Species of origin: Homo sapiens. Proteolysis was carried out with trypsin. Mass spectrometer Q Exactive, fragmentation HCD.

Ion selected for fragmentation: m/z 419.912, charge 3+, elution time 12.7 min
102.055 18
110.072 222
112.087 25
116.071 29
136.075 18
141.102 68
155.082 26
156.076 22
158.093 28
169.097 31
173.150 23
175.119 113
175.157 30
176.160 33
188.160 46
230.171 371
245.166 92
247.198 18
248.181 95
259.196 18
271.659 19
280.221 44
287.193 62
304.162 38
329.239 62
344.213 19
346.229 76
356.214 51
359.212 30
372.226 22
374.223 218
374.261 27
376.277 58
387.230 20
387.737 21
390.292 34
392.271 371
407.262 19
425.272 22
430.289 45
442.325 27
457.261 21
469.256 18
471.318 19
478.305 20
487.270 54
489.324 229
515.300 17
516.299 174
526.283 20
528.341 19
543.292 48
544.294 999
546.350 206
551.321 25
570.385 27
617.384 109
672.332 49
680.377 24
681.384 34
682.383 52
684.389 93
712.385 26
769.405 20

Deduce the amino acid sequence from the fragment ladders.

With a charge of 3+, the precursor at m/z 419.912 amounts to 1256.714 Da as a neutral molecule.

y series, read from the C-terminus, starting from water plus a proton (19.018):
y1 376.277: +357.259 = K(+229.16)
y2 489.324: +113.047 = P(+15.99)
y3 546.350: +57.026 = G
y4 617.384: +71.034 = A
Remainder from the last y ion to MH+: 640.34 = a gap, left open

b series (read from the N-terminus; start 1.007, a proton):
b1 287.193: +286.186 = G with the terminal +229.16
b2 374.223: +87.030 = S
b3 487.270: +113.047 = P(+15.99)
b4 544.294: +57.024 = G
b6 712.385: +168.091 = tentatively A + P, order unknown
b7 769.405: +57.020 = G
From the last b ion to the whole peptide (MH+, less water): 470.31 = a gap, left open

From b 544.294, y 617.384 and the neutral mass: 97.05 = P

The matched peptide reads (+229.16)-GSP(+15.99)GPAGP(+15.99)K(+229.16) and has a calculated mass of 1256.713 Da.

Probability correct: 0.90
Fragment assignments:
141.10,internal PA-CO
155.08,internal GP
169.10,internal PA
230.17,cleaved tag
245.17,y2++
259.20,a1+
287.19,b1+
346.23,a2+
356.21,b2-H2O+
374.22,b2+
376.28,y1+
487.27,b3+
489.32,y2+
516.30,a4+
526.28,b4-H2O+
544.29,b4+
546.35,y3+
617.38,y4+
684.39,a6+
712.39,b6+
769.41,b7+